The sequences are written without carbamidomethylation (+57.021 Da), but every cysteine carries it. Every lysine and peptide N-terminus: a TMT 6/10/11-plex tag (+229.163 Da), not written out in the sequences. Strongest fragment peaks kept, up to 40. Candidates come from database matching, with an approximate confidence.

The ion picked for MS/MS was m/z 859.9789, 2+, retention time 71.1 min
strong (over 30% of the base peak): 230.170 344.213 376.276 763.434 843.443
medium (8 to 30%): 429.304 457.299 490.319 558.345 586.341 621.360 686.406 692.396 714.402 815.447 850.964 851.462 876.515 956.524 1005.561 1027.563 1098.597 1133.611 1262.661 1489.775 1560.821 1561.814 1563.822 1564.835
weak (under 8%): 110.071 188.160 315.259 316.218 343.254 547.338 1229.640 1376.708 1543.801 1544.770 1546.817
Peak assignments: 230.170 [intact tag], 316.218 [a1], 344.213 [b1], 376.276 [y1], 429.304 [a2], 457.299 [b2], 490.319 [y2], 558.345 [a3], 586.341 [b3], 621.360 [y3], 686.406 [a4], 692.396 [y4], 714.402 [b4], 763.434 [y5], 815.447 [a5], 843.443 [b5], 851.462 [p-NH3++], 876.515 [y6], 956.524 [b6], 1005.561 [y7], 1027.563 [b7], 1098.597 [b8], 1133.611 [y8], 1229.640 [b9], 1262.661 [y9]
Candidate peptides:
  NLEQEIAAMNK [secure, 99%]
Modifications: only the fixed ones
Elemental formula: C68[13C]8H129N17[15N]2O23S
Error: -0.4 ppm
Neutral mass: 1717.943 Da
Termini: one end was not made by the enzyme

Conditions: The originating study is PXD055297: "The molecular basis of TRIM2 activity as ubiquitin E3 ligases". The study's record names Homo sapiens and Mus musculus. Sample details: method: TMT isobaric labelling, high pH reversed-phase fractionation, nanoLC-MS/MS DDA; fraction: fraction 11. Proteins were subjected to digestion with trypsin. MS2 fragmentation method: HCD.